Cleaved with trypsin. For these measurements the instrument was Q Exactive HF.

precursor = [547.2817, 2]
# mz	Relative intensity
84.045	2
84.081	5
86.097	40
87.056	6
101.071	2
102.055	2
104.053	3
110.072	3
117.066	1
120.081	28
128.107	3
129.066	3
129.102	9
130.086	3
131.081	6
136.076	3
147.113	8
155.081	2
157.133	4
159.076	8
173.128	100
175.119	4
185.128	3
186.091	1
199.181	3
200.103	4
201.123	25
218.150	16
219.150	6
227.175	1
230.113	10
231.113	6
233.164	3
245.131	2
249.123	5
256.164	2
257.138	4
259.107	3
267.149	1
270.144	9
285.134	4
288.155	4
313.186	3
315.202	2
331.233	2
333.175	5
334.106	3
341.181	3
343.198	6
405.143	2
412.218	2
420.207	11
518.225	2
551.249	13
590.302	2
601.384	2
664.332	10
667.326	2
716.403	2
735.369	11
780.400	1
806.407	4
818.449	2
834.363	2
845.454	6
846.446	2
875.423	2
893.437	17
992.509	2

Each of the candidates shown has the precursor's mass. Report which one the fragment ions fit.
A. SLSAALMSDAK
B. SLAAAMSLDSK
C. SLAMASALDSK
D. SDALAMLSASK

A

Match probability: 99%
Ions assigned:
147.11 y1+
218.15 y2+
333.18 y3+
420.21 y4+
551.25 y5+
664.33 y6+
735.37 y7+
806.41 y8+
893.44 y9+
201.12 b2+
288.16 b3+
129.10 y1-H2O+
130.09 y1-NH3+
875.42 y9-H2O+
270.14 b3-H2O+
341.18 b4-H2O+
412.22 b5-H2O+
173.13 a2+
131.08 internal-SA-CO
157.13 internal-AL-CO
159.08 internal-SA
185.13 internal-AL
230.11 internal-SAA
245.13 internal-LM
256.16 internal-AAL
334.11 internal-MSD
343.20 internal-LSAA
405.14 internal-MSDA
84.08 immonium K-NH3
86.10 immonium L/I
104.05 immonium M